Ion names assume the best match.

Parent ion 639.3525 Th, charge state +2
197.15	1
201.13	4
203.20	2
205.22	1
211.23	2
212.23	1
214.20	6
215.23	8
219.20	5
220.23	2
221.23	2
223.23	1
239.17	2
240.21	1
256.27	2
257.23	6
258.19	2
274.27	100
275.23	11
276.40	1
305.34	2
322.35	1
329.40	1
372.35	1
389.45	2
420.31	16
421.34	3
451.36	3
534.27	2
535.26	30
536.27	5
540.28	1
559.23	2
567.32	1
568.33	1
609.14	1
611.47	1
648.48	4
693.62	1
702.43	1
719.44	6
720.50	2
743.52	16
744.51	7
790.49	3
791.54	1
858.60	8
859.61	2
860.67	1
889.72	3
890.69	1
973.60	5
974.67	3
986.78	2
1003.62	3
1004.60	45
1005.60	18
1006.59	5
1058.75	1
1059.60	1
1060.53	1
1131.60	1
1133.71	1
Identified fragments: 257.23 = y2-NH3 | 274.27 = y2 | 420.31 = b1 | 421.34 = b1 iso1 | 535.26 = b2 | 536.27 = b2 iso1 | 648.48 = b3 | 719.44 = b4 | 720.50 = b4 iso1 | 743.52 = y7 | 744.51 = y7 iso1 | 790.49 = b5 | 791.54 = b5 iso1 | 858.60 = y8 | 859.61 = y8 iso1 | 889.72 = b6 | 890.69 = b6 iso1 | 1004.60 = b7 | 1005.60 = b7 iso1
Candidate: (itraq8)-N(deam)DLAAVDVR (prob. 99%)
Mods: an iTRAQ 8-plex tag on the N-terminus and deamidation on N1; Monoisotopic mass: 1276.6930 Da; Bond coverage: 7 of 8; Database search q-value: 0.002

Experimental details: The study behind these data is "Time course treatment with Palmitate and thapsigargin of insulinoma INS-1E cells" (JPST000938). The sample analysed here came from Rattus rattus. The sample: material: INS-1E insulinoma cells; strain: INS-1E. The digestion used trypsin. MS2 spectra: CID, acquired on LTQ Orbitrap Velos. Fragment tolerance: 0.5 m/z.